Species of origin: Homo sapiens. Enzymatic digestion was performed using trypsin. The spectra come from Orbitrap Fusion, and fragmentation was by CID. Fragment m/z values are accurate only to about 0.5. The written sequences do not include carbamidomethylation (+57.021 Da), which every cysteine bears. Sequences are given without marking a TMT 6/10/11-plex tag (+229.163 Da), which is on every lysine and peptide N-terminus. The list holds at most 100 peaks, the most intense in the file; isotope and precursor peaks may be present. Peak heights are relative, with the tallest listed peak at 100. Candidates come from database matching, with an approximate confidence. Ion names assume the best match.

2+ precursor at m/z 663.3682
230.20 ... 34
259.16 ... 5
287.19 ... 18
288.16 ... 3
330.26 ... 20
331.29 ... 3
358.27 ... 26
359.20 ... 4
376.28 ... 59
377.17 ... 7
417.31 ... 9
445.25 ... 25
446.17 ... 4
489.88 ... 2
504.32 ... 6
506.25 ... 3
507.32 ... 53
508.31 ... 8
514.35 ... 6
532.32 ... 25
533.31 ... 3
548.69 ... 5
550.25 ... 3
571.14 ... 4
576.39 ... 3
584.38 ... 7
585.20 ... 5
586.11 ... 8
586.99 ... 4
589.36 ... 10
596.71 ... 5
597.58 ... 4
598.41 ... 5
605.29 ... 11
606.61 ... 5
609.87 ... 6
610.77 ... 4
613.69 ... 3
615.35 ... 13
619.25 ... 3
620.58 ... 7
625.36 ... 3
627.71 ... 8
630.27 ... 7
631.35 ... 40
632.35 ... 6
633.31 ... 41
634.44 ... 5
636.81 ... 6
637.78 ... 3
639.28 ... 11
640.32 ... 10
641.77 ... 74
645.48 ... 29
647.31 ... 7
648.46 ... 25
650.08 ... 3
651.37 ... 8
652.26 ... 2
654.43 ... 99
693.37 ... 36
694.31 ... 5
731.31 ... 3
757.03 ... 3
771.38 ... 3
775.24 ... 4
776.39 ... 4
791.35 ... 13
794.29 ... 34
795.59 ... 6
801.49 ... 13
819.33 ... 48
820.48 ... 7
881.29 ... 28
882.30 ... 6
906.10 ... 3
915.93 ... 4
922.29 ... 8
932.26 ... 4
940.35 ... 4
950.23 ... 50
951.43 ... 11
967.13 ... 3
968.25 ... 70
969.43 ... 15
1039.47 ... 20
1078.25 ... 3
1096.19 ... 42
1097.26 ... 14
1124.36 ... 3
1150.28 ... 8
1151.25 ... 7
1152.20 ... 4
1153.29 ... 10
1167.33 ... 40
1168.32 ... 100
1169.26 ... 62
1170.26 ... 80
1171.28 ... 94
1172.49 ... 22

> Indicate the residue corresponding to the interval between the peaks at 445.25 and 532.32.
The two peaks differ by 87.07; this matches serine (S), residue mass 87.03.

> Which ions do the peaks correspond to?
y1 376.28 | y2 507.32 | y3 693.37 | y4 794.29 | y5 881.29 | y6 968.25 | y7 1039.47 | b1 287.19 | b3 445.25 | b4 532.32 | b5 633.31 | b6 819.33 | b7 950.23 | y4-H2O 776.39 | b4-H2O 514.35 | b5-H2O 615.35 | b6-H2O 801.49 | a1 259.16 | a2 330.26 | a3 417.31 | a5 605.29 | a6 791.35 | b2 or y1-H2O 358.27 | p-H2O^2 654.43 | y1 iso1 377.17 | b3 iso1 446.17 | y2 iso1 508.31 | b4 iso1 533.31 | b5 iso1 634.44 | y3 iso1 694.31 | b6 iso1 820.48 | y5 iso1 882.30 | y6 iso1 969.43

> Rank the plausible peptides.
{"GASSTWMK": "almost certain"}

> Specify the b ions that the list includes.
b1, b3, b4, b5, b6 and b7.

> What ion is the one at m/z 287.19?
The signal at m/z 287.19 corresponds to b1, namely the first residue (G), charge 1+.